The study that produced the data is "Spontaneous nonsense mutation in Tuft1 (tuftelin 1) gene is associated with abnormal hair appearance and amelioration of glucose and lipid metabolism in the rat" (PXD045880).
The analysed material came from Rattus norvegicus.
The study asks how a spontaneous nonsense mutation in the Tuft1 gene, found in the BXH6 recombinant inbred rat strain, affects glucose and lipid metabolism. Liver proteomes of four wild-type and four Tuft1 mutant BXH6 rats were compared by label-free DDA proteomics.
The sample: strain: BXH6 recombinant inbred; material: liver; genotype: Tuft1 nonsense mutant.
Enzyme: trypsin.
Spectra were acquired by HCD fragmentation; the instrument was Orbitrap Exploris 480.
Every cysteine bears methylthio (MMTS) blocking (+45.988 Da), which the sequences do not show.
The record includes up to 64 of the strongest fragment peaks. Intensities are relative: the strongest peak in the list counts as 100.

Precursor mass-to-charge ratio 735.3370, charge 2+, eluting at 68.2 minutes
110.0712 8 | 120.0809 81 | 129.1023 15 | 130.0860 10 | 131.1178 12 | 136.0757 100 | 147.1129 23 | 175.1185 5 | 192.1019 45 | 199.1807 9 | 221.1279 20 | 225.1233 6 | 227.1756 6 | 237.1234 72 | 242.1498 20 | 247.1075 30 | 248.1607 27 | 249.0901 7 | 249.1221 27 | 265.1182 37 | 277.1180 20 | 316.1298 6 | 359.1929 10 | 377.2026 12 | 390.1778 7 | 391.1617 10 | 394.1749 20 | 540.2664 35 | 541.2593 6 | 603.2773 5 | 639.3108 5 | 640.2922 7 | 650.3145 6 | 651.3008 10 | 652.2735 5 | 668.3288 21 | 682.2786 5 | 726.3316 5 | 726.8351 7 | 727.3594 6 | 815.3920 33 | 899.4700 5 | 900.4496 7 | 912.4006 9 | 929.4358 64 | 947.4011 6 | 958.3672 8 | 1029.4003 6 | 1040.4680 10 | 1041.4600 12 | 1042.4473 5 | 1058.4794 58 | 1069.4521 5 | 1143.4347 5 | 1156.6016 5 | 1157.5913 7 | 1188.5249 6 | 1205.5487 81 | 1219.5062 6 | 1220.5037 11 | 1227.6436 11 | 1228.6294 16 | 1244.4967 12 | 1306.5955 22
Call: YTFENFQYETK - 99%
PTMs: none; Calculated mass: 1468.6511 Da; Mass error: +5.7 ppm; Cleavages seen: 10 of 10; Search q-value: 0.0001; Protein match: Myozenin 2 (Predicted), isoform CRA_a (Myoz2, A6HVI2); Species: Rattus norvegicus; Measured neutral mass: 1468.659 Da; Residues whose order the peaks leave open: none
Fragment ions: 120.0809 F immonium; 129.1023 y1-H2O; 130.0860 y1-NH3; 136.0757 Y immonium; 147.1129 y1; 221.1279 int(TF-CO); 237.1234 a2; 247.1075 b2-H2O; 248.1607 y2; 249.1221 int(TF); 265.1182 b2; 277.1180 int(FE); 359.1929 y3-H2O; 377.2026 y3; 390.1778 int(NFQ); 391.1617 int(FEN); 394.1749 b3-H2O; 540.2664 y4; 603.2773 y9++; 650.3145 y5-H2O; 651.3008 y5-NH3; 668.3288 y5; 726.3316 precursor-H2O++; 726.8351 precursor-H2O++ isotope; 815.3920 y6; 929.4358 y7; 1040.4680 y8-H2O; 1041.4600 y8-NH3; 1058.4794 y8; 1188.5249 y9-NH3; 1205.5487 y9; 1306.5955 y10